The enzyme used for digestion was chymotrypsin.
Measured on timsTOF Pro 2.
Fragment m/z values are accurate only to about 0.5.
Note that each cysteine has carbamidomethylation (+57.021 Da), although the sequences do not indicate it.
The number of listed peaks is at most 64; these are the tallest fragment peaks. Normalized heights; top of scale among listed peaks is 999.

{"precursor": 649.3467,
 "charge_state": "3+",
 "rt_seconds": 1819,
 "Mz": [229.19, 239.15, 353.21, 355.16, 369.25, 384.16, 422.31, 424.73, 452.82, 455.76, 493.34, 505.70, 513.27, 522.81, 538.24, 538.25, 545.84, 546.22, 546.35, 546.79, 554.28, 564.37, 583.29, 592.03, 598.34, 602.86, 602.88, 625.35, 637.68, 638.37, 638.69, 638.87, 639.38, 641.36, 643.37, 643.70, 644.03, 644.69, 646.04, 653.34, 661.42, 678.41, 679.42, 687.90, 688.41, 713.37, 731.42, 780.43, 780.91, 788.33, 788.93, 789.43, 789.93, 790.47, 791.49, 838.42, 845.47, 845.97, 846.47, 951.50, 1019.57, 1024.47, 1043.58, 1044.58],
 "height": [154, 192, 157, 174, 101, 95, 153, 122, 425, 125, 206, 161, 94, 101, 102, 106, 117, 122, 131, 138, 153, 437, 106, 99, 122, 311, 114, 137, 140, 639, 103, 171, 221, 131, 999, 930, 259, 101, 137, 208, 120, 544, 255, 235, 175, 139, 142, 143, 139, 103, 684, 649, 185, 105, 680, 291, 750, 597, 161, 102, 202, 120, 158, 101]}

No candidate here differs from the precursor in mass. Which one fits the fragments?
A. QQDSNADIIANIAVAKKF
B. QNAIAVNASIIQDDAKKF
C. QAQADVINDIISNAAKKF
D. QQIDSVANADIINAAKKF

Final answer: D, QQIDSVANADIINAAKKF. Count the b and y ions that match: 8 for A, 3 for B, 5 for C and 14 for D.

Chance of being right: 0.99
Peak assignments: parent-H2O+++ (643.37) | y16++ (845.47) | y15++ (788.93) | y7 (791.49) | y12++ (638.37) | y6 (678.41) | y5 (564.37) | y8++ (452.82) | y11++ (602.86) | b8-H2O (838.42) | y6 isotope (679.42) | y13++ (687.90) | b6-H2O (653.34) | y4 (493.34) | y9 (1019.57) | b2-H2O (239.15) | b3-NH3 (353.21) | a2 (229.19) | y3 (422.31) | b5-H2O (554.28) | y14++ (731.42) | y6-NH3 (661.42) | b10-H2O (1024.47) | y10++ (545.84)